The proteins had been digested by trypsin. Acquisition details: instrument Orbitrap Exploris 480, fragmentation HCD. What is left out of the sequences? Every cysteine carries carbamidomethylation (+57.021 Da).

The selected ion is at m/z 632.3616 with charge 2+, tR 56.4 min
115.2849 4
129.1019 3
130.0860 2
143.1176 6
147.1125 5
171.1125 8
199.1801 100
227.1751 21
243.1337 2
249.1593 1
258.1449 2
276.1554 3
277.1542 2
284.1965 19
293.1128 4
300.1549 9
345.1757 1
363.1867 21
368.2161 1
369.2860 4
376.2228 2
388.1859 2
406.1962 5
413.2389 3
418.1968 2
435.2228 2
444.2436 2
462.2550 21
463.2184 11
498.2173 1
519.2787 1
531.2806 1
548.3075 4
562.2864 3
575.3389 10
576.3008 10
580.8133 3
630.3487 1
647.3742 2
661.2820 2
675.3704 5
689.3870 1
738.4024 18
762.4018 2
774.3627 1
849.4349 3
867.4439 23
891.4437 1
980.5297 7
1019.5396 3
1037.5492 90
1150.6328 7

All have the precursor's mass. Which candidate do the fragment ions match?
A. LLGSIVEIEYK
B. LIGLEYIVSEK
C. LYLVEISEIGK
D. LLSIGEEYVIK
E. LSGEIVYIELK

Chosen: B (LIGLEYIVSEK).

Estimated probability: 0.95
Identified fragments: 199.1801 = a(2), 1037.5492 = y(9), 867.4439 = y(7), 462.2550 = y(4), 227.1751 = b(2), 363.1867 = y(3), 284.1965 = b(3), 738.4024 = y(6), 463.2184 = GLEY internal, 575.3389 = y(5), 300.1549 = GLE internal, 171.1125 = IG internal, 1150.6328 = y(10), 980.5297 = y(8), 143.1176 = IG-CO internal, 406.1962 = LEY internal, 147.1125 = y(1), 293.1128 = EY internal, 1019.5396 = y(9)-H2O, 276.1554 = y(2), 413.2389 = IGLE internal, 129.1019 = y(1)-H2O, 849.4349 = y(7)-H2O, 277.1542 = YI internal, 258.1449 = y(2)-H2O, 388.1859 = LEY-H2O internal, 444.2436 = y(4)-H2O, 243.1337 = LE internal, 376.2228 = YIV internal, 130.0860 = y(1)-NH3, 249.1593 = YI-CO internal, 689.3870 = b(6), 345.1757 = y(3)-H2O, 519.2787 = y(9)++